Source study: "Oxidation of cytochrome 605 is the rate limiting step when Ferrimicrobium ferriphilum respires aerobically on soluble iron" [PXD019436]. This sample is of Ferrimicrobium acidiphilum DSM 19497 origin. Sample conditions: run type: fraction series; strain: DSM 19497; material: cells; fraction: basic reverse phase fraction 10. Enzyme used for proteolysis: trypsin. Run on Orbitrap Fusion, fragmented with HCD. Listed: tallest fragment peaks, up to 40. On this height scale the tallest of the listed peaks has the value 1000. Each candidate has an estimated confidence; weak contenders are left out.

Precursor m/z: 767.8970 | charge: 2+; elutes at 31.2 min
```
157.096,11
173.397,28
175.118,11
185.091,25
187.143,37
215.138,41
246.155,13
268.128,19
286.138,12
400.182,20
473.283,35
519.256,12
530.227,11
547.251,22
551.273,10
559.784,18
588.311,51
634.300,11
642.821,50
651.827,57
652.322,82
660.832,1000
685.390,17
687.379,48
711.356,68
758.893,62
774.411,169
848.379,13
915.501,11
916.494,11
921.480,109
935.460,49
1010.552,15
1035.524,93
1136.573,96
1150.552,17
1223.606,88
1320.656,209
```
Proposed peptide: LTPSTNFSVDNLAR
Probability: 99%
Lower-ranked matches: none
Elemental formula: C66H107N19O23
Monoisotopic mass: 1533.7787 Da
Precursor mass error: +0.5 ppm
Matched intensity: 90%
Bond coverage: 12 of 13
Protein match: Periplasmic oligopeptide-binding protein (oppA, A0A0D8FXN5)
Location: 75-88
Taxon: Ferrimicrobium acidiphilum
Measured neutral mass: 1533.779 Da
Cleavage: one end was not made by the enzyme
Order not shown by the fragments: N11-L12
Ions assigned: 157.096 [internal PS-CO], 175.118 [y1], 185.091 [internal PS], 187.143 [a2], 215.138 [b2], 246.155 [y2], 268.128 [internal TPS-H2O], 286.138 [internal TPS], 400.182 [internal PSTN], 473.283 [y4], 547.251 [internal PSTNF], 559.784 [y10-H2O(2+)], 588.311 [y5], 651.827 [y12-H2O(2+)], 652.322 [y12-NH3(2+)], 660.832 [y12(2+)], 687.379 [y6], 711.356 [y13(2+)], 758.893 [p-H2O(2+)], 774.411 [y7], 921.480 [y8], 1035.524 [y9], 1136.573 [y10], 1223.606 [y11], 1320.656 [y12]